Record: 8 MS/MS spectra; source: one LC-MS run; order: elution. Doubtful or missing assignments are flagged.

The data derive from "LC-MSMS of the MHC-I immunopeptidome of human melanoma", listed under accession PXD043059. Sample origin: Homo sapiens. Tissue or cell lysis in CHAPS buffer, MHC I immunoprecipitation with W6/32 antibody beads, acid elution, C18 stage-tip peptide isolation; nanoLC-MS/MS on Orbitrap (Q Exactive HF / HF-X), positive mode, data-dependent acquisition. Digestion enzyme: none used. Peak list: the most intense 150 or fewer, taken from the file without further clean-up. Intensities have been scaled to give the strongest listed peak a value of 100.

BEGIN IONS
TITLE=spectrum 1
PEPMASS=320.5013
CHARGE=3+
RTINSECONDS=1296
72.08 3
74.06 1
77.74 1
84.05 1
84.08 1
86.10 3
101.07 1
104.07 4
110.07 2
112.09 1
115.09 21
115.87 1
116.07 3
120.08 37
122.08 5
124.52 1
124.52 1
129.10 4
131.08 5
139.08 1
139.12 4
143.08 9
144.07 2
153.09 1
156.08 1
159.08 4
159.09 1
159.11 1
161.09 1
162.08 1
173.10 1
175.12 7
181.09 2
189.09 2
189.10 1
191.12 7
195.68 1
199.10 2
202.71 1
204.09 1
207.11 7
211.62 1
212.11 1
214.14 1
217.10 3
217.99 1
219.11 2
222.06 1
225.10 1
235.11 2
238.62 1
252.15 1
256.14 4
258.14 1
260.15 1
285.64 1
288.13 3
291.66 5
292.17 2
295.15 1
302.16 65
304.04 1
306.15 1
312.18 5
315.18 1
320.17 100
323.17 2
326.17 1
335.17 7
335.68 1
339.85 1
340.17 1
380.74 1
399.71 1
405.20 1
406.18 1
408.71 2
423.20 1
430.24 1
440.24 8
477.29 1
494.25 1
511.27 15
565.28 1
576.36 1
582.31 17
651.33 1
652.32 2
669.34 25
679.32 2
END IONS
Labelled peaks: nothing assigned
Candidates: unidentified

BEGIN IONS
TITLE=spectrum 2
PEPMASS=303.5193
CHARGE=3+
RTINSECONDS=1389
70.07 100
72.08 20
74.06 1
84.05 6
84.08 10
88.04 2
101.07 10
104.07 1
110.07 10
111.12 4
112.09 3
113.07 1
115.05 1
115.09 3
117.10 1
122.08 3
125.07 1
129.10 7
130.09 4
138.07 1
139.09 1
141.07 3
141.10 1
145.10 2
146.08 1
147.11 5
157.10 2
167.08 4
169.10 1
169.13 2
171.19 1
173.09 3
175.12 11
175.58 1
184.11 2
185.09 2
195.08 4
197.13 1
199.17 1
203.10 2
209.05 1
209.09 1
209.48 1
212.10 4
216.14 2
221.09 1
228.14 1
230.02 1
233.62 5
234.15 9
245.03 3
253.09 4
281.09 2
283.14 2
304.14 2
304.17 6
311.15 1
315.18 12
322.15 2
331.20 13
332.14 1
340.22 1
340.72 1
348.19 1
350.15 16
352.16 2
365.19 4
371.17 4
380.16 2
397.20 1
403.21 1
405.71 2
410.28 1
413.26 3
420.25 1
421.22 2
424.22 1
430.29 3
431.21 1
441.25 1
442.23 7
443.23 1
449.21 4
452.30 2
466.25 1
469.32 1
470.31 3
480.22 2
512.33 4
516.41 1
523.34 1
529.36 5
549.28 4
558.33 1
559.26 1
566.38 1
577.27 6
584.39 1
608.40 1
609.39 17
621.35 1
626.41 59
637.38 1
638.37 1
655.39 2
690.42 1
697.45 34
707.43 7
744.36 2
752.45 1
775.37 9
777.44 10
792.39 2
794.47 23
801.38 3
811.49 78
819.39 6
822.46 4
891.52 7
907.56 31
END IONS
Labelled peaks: 70.07 P immonium, 811.49 y7, 626.41 y5, 697.45 y6, 794.47 y7-NH3, 72.08 V immonium, 609.39 y5-NH3, 175.12 y1, 529.36 y4, 212.10 b2, 512.33 y4-NH3, 195.08 b2-NH3, 413.26 y3-NH3, 112.09 R-NH3 immonium, 430.29 y3, 169.13 int. PV-CO, 283.14 b3, 452.30 int. PVVR, 184.11 a2, 197.13 int. PV, 141.10 int. AP-CO, 340.72 y6-NH3++, 209.48 y5+++, 169.10 int. AP
Candidates:
1) PNAPVVRR (95%)
PTMs: none | Calculated mass: 907.5352 Da | Protein: Pleckstrin homology domain-containing family A member 5 (PLEKHA5, Q9HAU0) | Protein's organism: Homo sapiens

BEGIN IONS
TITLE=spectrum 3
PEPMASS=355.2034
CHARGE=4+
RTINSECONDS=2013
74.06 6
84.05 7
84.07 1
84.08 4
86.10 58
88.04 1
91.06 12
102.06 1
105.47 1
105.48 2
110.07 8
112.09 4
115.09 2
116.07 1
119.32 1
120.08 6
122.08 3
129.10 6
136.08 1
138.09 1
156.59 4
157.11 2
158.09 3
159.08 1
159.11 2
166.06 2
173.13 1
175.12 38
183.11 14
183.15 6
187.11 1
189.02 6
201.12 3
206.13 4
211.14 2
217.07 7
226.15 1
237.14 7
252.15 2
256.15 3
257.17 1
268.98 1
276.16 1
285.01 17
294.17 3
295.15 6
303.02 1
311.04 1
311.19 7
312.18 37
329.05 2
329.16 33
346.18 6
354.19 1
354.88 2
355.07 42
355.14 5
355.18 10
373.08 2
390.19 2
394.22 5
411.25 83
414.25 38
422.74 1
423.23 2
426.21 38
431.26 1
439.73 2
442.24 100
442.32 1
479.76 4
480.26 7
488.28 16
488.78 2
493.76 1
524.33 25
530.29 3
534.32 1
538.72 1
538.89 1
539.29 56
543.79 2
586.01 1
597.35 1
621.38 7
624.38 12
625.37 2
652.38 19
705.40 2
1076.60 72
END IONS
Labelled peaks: 1076.60 y9, 86.10 L/I immonium, 539.29 b5-H2O, 175.12 y1, 488.28 y8++, 480.26 y4, 84.05 E-H2O immonium, 74.06 T immonium, 120.08 F immonium, 84.08 K-NH3 immonium, 479.76 y8-NH3++, 112.09 R-NH3 immonium, 201.12 a2, 530.29 y9-NH3++, 158.09 y1-NH3, 705.40 y6, 423.23 y3, 157.11 y1-H2O, 422.74 y7-NH3++, 431.26 y7++, 276.16 y2, 102.06 a1
Candidates:
1) EVITNRPKGFTR (98%)
PTMs: none | Calculated mass: 1416.7837 Da | Protein: A-kinase anchor protein 9 (AKAP9, Q99996) | Protein's organism: Homo sapiens
Looks chimeric with: GRDIPIVHR/3 at m/z 354.88, with 312.18 y2, 329.16 b3, 411.25 y3, 442.24 b4, 524.33 y4, 621.38 y5, 652.38 b6

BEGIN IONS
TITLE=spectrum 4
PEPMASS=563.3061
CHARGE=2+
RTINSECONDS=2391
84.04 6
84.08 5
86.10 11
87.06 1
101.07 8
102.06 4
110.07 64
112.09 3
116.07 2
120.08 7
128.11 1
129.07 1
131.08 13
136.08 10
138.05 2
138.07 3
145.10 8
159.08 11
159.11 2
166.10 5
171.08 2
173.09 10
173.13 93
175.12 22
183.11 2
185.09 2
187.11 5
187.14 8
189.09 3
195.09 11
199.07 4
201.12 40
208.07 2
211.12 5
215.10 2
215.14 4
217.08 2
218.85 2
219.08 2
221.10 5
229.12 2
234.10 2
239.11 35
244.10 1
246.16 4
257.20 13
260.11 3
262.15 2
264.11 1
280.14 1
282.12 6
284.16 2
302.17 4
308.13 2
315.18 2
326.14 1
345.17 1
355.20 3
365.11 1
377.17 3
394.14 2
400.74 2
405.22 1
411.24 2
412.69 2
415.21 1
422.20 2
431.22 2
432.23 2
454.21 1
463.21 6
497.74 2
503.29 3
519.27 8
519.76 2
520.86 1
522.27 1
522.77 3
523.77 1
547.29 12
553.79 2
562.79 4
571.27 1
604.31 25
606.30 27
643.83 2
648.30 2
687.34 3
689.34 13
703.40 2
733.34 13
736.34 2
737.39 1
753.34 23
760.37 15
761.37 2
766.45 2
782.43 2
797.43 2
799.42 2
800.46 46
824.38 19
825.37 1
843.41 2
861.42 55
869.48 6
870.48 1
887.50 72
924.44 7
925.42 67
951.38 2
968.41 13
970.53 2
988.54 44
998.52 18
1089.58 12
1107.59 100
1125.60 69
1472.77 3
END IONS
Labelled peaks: 887.50 y9, 1125.60 precursor, 110.07 H immonium, 800.46 y8, 988.54 y10, 239.11 b2, 175.12 y1, 86.10 L/I immonium, 869.48 y9-H2O, 211.12 a2, 221.10 b2-H2O, 112.09 R-NH3 immonium, 503.29 y5, 703.40 y7, 400.74 y8++, 308.13 b3-H2O, 970.53 y10-H2O, 326.14 b3, 870.48 y9-H2O iso1
Candidates:
1) HTSPSLGGLTR (85%)
2) none of these (15%)
PTMs: none | Calculated mass: 1124.5938 Da | Protein: Sterile alpha motif domain-containing protein 10 (SAMD10, Q9BYL1) | Protein's organism: Homo sapiens

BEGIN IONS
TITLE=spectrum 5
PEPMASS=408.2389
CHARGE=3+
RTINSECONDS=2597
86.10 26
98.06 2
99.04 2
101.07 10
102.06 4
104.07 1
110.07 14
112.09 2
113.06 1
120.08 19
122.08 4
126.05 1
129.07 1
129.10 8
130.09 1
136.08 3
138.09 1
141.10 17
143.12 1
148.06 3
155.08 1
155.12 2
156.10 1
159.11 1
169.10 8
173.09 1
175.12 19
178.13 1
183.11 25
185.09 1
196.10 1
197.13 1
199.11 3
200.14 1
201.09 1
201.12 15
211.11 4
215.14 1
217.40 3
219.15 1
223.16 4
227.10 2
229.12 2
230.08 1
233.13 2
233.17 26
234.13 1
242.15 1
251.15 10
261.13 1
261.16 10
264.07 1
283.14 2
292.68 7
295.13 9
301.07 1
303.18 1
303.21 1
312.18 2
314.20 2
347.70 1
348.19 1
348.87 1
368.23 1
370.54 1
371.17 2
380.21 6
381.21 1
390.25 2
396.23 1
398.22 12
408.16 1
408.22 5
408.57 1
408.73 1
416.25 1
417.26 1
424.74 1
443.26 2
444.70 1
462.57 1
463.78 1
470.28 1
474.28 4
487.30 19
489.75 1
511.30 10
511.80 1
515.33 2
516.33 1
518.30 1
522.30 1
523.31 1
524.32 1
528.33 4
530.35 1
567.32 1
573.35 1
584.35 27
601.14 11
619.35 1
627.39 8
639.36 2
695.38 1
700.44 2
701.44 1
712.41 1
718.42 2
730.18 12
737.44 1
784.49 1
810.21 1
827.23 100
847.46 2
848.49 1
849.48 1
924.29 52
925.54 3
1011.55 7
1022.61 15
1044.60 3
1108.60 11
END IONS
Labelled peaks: nothing assigned
Candidates: unassigned

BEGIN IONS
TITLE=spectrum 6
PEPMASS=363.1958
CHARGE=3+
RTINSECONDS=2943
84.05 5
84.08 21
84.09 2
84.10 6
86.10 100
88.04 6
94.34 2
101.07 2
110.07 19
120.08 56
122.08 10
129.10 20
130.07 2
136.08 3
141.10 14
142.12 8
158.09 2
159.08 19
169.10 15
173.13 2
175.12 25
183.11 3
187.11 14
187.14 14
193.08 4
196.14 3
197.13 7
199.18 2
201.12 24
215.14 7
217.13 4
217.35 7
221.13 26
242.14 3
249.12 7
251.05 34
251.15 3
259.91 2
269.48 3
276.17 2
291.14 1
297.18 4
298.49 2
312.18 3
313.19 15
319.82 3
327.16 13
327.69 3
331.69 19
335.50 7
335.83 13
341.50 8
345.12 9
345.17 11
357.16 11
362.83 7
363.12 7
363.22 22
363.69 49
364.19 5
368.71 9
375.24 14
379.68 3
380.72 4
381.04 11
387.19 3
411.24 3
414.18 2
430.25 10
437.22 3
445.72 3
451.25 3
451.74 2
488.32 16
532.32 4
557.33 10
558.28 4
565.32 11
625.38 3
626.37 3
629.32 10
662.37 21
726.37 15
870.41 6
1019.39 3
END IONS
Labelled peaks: 86.10 L/I immonium, 120.08 F immonium, 175.12 y1, 662.37 y6-CH4SO, 110.07 H immonium, 726.37 y6, 187.14 a2, 565.32 y5-CH4SO, 629.32 y5, 197.13 b2-H2O, 215.14 b2, 558.28 y4, 437.22 y7++, 312.18 y2, 158.09 y1-NH3
Candidates:
1) ITFPAM(ox)VHR (85%)
2) none of these (15%)
PTMs: oxidation on M6 | Calculated mass: 1086.5644 Da | Protein: DNA-directed RNA polymerase I subunit RPA1 (POLR1A, O95602) | Protein's organism: Homo sapiens

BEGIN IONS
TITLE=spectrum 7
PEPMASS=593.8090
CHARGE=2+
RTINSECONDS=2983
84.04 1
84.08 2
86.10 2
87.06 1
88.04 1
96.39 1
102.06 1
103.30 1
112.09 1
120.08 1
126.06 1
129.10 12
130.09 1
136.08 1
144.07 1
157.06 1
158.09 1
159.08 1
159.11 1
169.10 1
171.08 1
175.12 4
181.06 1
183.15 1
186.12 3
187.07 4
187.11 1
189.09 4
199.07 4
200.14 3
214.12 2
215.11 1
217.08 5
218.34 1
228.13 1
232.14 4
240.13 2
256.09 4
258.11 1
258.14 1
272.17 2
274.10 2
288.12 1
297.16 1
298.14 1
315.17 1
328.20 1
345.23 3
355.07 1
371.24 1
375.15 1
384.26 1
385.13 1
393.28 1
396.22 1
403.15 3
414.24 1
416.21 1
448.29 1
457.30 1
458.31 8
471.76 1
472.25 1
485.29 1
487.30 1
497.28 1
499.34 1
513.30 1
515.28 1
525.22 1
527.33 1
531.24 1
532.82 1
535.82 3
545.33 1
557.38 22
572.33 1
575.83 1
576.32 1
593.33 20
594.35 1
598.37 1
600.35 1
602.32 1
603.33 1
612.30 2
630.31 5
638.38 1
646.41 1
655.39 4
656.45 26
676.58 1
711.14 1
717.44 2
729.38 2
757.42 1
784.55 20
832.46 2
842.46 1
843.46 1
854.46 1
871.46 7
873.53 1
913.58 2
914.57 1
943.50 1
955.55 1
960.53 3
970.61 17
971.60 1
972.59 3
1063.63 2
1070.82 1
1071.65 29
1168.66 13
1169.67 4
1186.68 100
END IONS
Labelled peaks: 871.46 y8, 217.08 b2, 189.09 a2, 655.39 y6, 175.12 y1, 199.07 b2-H2O, 272.17 y2, 86.10 L/I immonium, 485.29 y4, 102.06 a1, 328.20 y6++, 112.09 R-NH3 immonium, 298.14 b3-H2O, 84.04 E-H2O immonium, 158.09 y1-NH3, 598.37 y5, 87.06 N immonium, 371.24 y3
Candidates:
1) ESVSEGLNVPR (85%)
2) none of these (15%)
PTMs: none | Calculated mass: 1185.5990 Da | Protein: Protein phosphatase 1 regulatory subunit 35 (PPP1R35, Q8TAP8) | Protein's organism: Homo sapiens
Looks chimeric with: DTGEKVVLIGR/2 at m/z 593.84, with 232.14 y2, 274.10 b3, 345.23 y3, 403.15 b4, 458.31 y4, 531.24 b5, 557.38 y5, 630.31 b6, 656.45 y6, 729.38 b7, 842.46 b8, 913.58 y8, 955.55 b9, 970.61 y9, 1071.65 y10

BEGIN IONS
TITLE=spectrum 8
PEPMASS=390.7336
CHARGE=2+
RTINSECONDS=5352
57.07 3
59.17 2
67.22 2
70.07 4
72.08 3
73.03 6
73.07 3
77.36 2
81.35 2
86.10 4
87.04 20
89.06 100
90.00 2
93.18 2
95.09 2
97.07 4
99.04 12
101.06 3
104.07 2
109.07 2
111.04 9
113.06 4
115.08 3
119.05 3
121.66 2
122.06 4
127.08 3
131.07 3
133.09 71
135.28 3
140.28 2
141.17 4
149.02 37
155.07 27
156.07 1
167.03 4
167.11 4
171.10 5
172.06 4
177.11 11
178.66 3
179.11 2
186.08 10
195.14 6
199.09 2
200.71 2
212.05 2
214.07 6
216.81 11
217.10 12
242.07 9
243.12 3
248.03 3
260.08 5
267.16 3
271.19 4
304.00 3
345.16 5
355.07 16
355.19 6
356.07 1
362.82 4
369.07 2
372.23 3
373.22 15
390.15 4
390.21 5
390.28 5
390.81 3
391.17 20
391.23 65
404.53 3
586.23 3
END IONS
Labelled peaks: nothing assigned
Candidates: not identified